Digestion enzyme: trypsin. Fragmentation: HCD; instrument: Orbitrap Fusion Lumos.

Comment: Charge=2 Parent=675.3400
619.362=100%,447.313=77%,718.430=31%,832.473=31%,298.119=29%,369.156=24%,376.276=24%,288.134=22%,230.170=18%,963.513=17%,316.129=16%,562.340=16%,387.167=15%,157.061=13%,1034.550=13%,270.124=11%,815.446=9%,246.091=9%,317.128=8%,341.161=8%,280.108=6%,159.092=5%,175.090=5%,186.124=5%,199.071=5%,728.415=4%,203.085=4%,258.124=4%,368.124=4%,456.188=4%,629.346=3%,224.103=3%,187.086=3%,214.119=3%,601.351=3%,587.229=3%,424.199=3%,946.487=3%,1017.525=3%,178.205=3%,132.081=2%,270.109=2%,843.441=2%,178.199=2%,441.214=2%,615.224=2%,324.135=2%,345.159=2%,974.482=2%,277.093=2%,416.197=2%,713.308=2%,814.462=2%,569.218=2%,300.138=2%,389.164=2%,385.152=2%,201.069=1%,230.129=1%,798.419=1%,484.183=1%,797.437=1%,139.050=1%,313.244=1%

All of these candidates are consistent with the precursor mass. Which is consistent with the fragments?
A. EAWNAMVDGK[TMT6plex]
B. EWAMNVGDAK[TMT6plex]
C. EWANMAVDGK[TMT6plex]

Which one? B, EWAMNVGDAK[TMT6plex].

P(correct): 99%
Peak labels:
m/z 376.276: y1 +K[TMT6plex]
m/z 447.313: y2 +A
m/z 562.340: y3 +D
m/z 619.362: y4 +G
m/z 718.430: y5 +V
m/z 832.473: y6 +N
m/z 963.513: y7 +M
m/z 1034.550: y8 +A
m/z 316.129: b2 +EW
m/z 387.167: b3 +A
m/z 601.351: y4-H2O
m/z 814.462: y6-H2O
m/z 815.446: y6-NH3
m/z 946.487: y7-NH3
m/z 1017.525: y8-NH3
m/z 298.119: b2-H2O
m/z 369.156: b3-H2O
m/z 615.224: b5-NH3
m/z 713.308: b6-H2O
m/z 288.134: a2
m/z 175.090: int AM-CO
m/z 186.124: int NV-CO
m/z 203.085: int AM
m/z 214.119: int NV
m/z 230.129: int WA-CO
m/z 246.091: int MN
m/z 258.124: int WA
m/z 317.128: int AMN
m/z 345.159: int MNV
m/z 389.164: int WAM
m/z 416.197: int AMNV
m/z 159.092: Imm-W
m/z 230.170: tag ion